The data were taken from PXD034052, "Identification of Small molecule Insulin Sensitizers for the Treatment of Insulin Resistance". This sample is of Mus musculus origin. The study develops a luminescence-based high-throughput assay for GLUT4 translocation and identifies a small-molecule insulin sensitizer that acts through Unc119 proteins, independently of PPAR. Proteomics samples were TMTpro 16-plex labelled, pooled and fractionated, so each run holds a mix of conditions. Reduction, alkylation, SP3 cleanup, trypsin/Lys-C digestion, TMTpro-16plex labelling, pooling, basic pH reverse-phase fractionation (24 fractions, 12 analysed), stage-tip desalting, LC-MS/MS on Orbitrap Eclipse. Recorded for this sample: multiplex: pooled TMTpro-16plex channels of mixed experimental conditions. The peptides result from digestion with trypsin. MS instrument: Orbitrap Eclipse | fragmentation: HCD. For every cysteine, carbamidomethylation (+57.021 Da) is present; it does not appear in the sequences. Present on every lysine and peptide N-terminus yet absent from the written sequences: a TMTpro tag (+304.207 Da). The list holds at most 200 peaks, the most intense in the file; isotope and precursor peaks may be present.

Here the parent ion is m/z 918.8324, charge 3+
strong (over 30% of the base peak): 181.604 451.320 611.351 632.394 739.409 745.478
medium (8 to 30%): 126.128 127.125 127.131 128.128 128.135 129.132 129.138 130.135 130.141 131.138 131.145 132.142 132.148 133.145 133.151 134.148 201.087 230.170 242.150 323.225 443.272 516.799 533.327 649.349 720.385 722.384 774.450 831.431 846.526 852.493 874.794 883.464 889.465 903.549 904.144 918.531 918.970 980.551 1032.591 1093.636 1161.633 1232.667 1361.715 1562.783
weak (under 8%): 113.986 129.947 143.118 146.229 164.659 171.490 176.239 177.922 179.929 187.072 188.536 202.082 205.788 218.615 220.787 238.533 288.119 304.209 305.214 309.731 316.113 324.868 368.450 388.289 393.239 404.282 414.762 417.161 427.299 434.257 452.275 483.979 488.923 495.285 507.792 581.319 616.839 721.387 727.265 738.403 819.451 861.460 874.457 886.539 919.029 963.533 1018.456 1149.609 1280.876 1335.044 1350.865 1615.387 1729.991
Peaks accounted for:
mz,ion
451.320,y1
611.351,y2
739.409,y3
852.493,y4
980.551,y5
1093.636,y6
404.282,b1
533.327,b2
632.394,b3
745.478,b4
846.526,b5
903.549,b6
1032.591,b7
1161.633,b8
1232.667,b9
1361.715,b10
1562.783,b12
722.384,y3-NH3
963.533,y5-NH3
187.072,int(GE)
201.087,int(EA)
202.082,int(SN)
242.150,int(LQ)
288.119,int(TGE)
316.113,int(GEE)
417.161,int(TGEE)
305.214,tag ion
126.128,tag reporter
127.125,tag reporter
127.131,tag reporter
128.128,tag reporter
128.135,tag reporter
129.132,tag reporter
129.138,tag reporter
130.135,tag reporter
130.141,tag reporter
131.138,tag reporter
131.145,tag reporter
132.142,tag reporter
132.148,tag reporter
133.145,tag reporter
133.151,tag reporter
134.148,tag reporter
Peptide candidates:
  VEVITGEEAESNVLQIQCK (secure)
Share of listed intensity explained: 62% | Cleavages seen: 17 of 18 | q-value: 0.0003 | Organism: Mus musculus